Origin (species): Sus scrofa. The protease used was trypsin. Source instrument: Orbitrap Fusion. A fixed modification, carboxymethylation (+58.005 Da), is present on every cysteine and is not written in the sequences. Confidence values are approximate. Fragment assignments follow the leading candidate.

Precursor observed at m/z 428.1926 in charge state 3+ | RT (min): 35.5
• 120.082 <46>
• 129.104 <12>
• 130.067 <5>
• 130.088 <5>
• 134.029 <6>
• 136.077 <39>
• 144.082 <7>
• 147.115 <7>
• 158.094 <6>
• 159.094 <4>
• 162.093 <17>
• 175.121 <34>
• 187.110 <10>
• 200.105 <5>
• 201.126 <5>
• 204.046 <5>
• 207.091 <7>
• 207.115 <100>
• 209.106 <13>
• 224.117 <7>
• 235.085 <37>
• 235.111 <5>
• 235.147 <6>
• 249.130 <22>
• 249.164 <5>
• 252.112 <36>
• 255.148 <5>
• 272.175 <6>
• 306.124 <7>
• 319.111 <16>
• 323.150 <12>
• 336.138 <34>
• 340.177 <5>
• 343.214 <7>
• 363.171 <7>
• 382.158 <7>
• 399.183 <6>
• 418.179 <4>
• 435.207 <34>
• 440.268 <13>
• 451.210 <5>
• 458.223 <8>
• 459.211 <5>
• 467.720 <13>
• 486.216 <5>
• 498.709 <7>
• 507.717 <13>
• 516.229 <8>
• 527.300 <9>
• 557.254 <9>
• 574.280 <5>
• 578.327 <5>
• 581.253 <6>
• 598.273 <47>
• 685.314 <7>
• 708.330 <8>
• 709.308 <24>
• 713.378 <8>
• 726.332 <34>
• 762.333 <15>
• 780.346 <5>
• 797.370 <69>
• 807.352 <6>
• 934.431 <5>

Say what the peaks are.
y1 at 175.12 | y2 at 336.14 | y3 at 435.21 | y4 at 598.27 | y5 at 726.33 | y6 at 797.37 | y7 at 934.43 | y7²⁺ at 467.72 | b2 at 235.11 | b4 at 486.22 | b5 at 557.25 | b6 at 685.31 | y1-NH3 at 158.09 | y2-NH3 at 319.11 | y3-NH3 at 418.18 | y5-NH3 at 709.31 | y6-NH3 at 780.35 | y7-NH3²⁺ at 459.21 | y8-NH3²⁺ at 516.23 | a2 at 207.12 | a4 at 458.22 | AQ internal at 200.11 | HA internal at 209.11 | NH-CO internal at 224.12 | NH internal at 252.11 | NHA internal at 323.15 | AQY internal at 363.17 | FNH internal at 399.18 | NHAQ internal at 451.21 | imm. F at 120.08 | imm. Y at 136.08

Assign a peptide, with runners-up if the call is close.
SFNHAQYVCR, secure, 99%

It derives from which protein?
Proteoglycan 3 (LOC100625180, A0A4X1VK24), residues 119 to 128; number of other genes with the same peptide: 2.

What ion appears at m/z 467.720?
m/z 467.720 is due to y7²⁺, that is, the last 7 residues (HAQYVCR), charge 2+.

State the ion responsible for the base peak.
The peak at m/z 207.115 is the ion a2, which here means the first 2 residues (SF), charge 1+, minus CO.

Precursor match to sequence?
The theoretical m/z is 428.1926, which gives an error of -0.1 ppm.